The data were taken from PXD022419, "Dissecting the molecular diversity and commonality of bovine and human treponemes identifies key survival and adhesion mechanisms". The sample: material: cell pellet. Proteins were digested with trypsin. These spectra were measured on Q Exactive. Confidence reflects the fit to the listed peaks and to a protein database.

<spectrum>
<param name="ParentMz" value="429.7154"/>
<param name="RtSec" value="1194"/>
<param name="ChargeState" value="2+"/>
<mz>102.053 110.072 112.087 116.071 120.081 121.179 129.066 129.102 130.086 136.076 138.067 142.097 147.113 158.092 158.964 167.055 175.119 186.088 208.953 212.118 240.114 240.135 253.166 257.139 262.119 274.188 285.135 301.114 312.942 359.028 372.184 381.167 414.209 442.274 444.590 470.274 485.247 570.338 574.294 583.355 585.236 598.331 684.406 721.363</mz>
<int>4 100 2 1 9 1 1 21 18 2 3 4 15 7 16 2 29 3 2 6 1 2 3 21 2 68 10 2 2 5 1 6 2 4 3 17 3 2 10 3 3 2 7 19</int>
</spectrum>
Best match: HFNADVR - 0.98
Modified residues: none; Calculated monoisotopic mass: 857.4144 Da; Precursor error: +2.1 ppm; Matched intensity: 66%; Bond coverage: 4 of 6; Neutral mass: 857.416 Da; Order not fixed by the main ion series: N3-D5
Annotation: immonium H (110.07); immonium R-NH3 (112.09); immonium F (120.08); y1-NH3 (158.09); y1 (175.12); internal NA (186.09); a2 (257.14); internal FN (262.12); y2 (274.19); b2 (285.14); internal NAD (301.11); y3-NH3 (372.18); b3-H2O (381.17); y5 (574.29); b5 (585.24); y6 (721.36)